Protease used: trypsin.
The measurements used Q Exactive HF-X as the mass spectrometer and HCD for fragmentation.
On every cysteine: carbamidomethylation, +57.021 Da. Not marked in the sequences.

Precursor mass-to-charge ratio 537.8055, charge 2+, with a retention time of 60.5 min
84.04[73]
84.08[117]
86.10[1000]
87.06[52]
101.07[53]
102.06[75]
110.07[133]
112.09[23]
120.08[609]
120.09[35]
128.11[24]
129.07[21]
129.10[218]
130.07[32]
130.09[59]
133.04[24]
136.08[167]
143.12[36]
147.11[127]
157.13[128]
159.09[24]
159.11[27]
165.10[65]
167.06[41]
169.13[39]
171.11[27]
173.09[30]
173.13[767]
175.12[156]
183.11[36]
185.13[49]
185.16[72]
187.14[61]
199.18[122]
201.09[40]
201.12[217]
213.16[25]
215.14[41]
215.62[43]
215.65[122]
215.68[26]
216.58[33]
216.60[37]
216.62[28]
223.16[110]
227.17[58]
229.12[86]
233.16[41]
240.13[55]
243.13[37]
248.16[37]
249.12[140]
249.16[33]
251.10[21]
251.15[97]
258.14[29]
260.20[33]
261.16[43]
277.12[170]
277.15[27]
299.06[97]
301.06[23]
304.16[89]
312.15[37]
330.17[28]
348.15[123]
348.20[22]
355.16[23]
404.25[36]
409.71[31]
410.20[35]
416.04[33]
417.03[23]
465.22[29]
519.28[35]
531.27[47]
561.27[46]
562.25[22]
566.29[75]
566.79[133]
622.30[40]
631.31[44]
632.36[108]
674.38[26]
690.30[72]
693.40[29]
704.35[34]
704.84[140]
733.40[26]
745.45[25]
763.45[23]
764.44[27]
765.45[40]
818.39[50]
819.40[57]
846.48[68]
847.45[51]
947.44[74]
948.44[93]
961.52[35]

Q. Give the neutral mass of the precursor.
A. 1073.596 Da, from (m/z − 1.00728) × 2.

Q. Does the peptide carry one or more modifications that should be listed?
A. No modifications to list.

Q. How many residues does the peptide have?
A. The peptide is 10 residues long.

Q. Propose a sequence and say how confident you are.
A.
* LDTILDGVTK (confident)

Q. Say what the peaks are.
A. 84.08: K-NH3 immonium; 86.10: L/I immonium; 129.10: y1-H2O; 130.09: y1-NH3; 147.11: y1; 201.12: a2; 229.12: b2; 240.13: int. GVT-H2O; 248.16: y2; 258.14: int. GVT; 312.15: b3-H2O; 330.17: b3; 404.25: y4; 519.28: y5; 632.36: y6; 745.45: y7; 961.52: y9

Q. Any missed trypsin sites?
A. No.

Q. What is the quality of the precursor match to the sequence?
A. Theoretical m/z 537.8057; mass error -0.4 ppm.